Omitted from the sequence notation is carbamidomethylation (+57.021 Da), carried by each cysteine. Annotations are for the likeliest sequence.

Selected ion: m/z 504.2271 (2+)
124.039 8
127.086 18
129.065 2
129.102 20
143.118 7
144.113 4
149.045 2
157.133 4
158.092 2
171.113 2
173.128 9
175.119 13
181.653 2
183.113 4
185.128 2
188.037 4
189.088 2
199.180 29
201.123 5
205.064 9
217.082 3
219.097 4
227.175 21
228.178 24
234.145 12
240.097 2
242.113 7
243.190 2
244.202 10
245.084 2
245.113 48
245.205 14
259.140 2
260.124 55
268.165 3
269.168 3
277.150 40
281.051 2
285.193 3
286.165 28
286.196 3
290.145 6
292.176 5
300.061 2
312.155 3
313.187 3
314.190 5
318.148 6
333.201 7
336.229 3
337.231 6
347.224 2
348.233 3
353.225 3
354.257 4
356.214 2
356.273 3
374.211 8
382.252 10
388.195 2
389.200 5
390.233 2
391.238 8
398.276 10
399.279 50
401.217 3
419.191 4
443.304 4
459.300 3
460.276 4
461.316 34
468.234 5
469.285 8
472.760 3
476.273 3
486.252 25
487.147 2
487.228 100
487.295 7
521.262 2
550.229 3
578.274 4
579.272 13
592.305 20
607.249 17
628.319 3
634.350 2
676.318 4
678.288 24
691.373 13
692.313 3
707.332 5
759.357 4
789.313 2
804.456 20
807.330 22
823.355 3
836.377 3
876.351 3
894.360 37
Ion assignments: 175.119: y1; 290.145: y2; 419.191: y3; 550.229: y4; 607.249: y5; 678.288: y6; 807.330: y7; 894.360: y8; 201.123: b2; 158.092: y1-17; 789.313: y7-18; 876.351: y8-18; 183.113: b2-18; 312.155: b3-18; 173.128: a2
Best candidate: ISEAGMEDR
Estimated confidence: firm, 99%
Mods: none
Calculated mass: 1006.4390 Da
Backbone bonds with an ion: 8 of 8
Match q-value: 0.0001
Order not fixed by the main ion series: none

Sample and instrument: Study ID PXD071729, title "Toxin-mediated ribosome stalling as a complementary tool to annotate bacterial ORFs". Sample: Mycobacterium tuberculosis H37Rv. For digestion, trypsin was used. Spectrometer: Orbitrap Eclipse.